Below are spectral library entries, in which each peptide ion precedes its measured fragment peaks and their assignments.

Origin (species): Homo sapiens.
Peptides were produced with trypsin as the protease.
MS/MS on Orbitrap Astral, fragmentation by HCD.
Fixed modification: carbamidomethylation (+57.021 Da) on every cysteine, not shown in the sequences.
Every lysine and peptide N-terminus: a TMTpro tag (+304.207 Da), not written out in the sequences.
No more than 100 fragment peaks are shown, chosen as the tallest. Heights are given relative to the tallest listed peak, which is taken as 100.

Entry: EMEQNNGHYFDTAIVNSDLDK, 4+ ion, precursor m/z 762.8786
BEGIN PEAKS
110.071 : 23% imm H
174.088 : 12%
202.083 : 14%
230.171 : 16%
247.134 : 18%
300.091 : 19%
305.216 : 37% tag ion
317.111 : 15% int(NSD)
323.222 : 23%
327.704 : 12%
348.176 : 12%
388.286 : 18%
418.297 : 20%
434.255 : 17% b1
451.322 : 88% y1
509.571 : 17%
548.368 : 17%
554.256 : 13%
565.341 : 21%
566.346 : 100% y2
573.240 : 16%
580.277 : 15%
585.251 : 22%
588.355 : 23%
589.869 : 12%
600.274 : 29%
601.253 : 15%
607.351 : 13%
608.788 : 42%
613.775 : 14% b8-H2O 2+
622.782 : 35% b8 2+
623.291 : 38%
634.057 : 13%
638.055 : 14%
639.873 : 18% y9 2+
679.432 : 46% y3
689.839 : 12%
690.316 : 13%
694.341 : 18% b3
704.318 : 54% b9 2+
712.421 : 12%
715.785 : 18%
734.370 : 19%
753.054 : 21%
757.406 : 15%
758.618 : 19% parent-NH3 4+
759.886 : 29%
760.662 : 22%
775.448 : 13%
777.871 : 17%
778.681 : 14%
780.395 : 17%
794.457 : 23% y4
814.705 : 26%
818.842 : 12%
822.047 : 13%
825.388 : 13%
826.370 : 13% b11-H2O 2+
835.364 : 27% b11 2+
835.864 : 78%
863.465 : 16% y5-H2O
863.869 : 12%
866.234 : 29%
869.383 : 12%
871.890 : 11%
872.905 : 13%
876.889 : 85% b12-H2O 2+
877.938 : 13%
885.883 : 13% b12 2+
886.389 : 44%
887.166 : 16%
894.469 : 16% y13-NH3 2+
899.385 : 12%
904.384 : 17%
907.406 : 18%
912.907 : 49% b13-NH3 2+
921.906 : 29%
927.939 : 14%
928.001 : 15%
977.947 : 37% b14 2+
979.550 : 12%
990.447 : 21%
992.493 : 13%
1007.531 : 17%
1023.468 : 13%
1057.006 : 12%
1063.580 : 14%
1064.053 : 20%
1065.561 : 14%
1066.527 : 16%
1107.501 : 12% b7
1126.527 : 16%
1185.523 : 13% b18 2+
1191.716 : 14%
1237.298 : 12%
1244.559 : 19% b8
1266.254 : 18%
1329.424 : 21%
1363.731 : 18%
1794.754 : 12%
END PEAKS
How sure: almost certain

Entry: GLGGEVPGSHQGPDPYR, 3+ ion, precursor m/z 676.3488
BEGIN PEAKS
110.071 : 41% imm H
116.070 : 3%
136.075 : 2% imm Y
155.082 : 12% int(PG)
175.119 : 23% y1
187.070 : 2% int(GE)
197.104 : 4% int(SH-CO)
214.120 : 3%
225.096 : 3% int(SH)
230.169 : 3%
233.128 : 4%
233.186 : 3%
242.112 : 7% int(PGS)
244.091 : 5% int(GGE)
266.123 : 10% int(HQ)
266.673 : 11%
290.201 : 4%
292.103 : 2%
305.212 : 4% tag ion
321.155 : 3% y2-NH3
333.165 : 3%
349.169 : 2%
350.701 : 4%
351.177 : 4%
362.235 : 8% b1
375.201 : 3%
380.165 : 3%
381.160 : 3%
396.199 : 8%
417.224 : 2% y3-H2O
418.207 : 12% y3-NH3
434.256 : 3%
435.234 : 100% y3
439.245 : 3%
447.324 : 5% a2
451.318 : 9%
454.245 : 3%
468.212 : 3%
475.318 : 12% b2
477.269 : 3%
489.258 : 2%
507.233 : 7% int(PGSHQ)
511.618 : 3%
519.342 : 4%
532.338 : 6% b3
533.351 : 2%
535.222 : 3%
547.341 : 8%
548.241 : 3%
562.277 : 3%
563.291 : 3%
564.248 : 5% int(PGSHQG)
579.716 : 4%
587.771 : 3%
589.362 : 27% b4
590.322 : 2%
598.326 : 3% b10 2+
605.784 : 8% y11 2+
606.284 : 14%
606.838 : 4%
622.256 : 2%
636.330 : 3%
643.829 : 3%
647.311 : 6% y5
648.323 : 3%
648.384 : 4%
652.668 : 3%
658.314 : 3%
678.326 : 2%
687.310 : 4% y6-NH3
690.412 : 15% a5
696.602 : 2%
704.336 : 22% y6
718.406 : 73% b5
730.395 : 4% b13-H2O 2+
740.914 : 2%
759.305 : 3%
759.388 : 2%
776.327 : 15%
789.474 : 8% a6
797.406 : 4%
799.466 : 3% b6-H2O
808.932 : 3%
815.369 : 9% y7-NH3
816.940 : 3%
817.472 : 36% b6
822.428 : 2%
832.392 : 20% y7
875.399 : 3%
886.449 : 3%
969.449 : 7% y8
1041.589 : 2%
1053.005 : 3%
1058.583 : 3% b9
1113.510 : 5% y10
1114.516 : 6% y10 isotope
1193.557 : 3%
1210.558 : 33% y11
1309.621 : 4% y12
1438.683 : 5% y13
END PEAKS
How sure: almost certain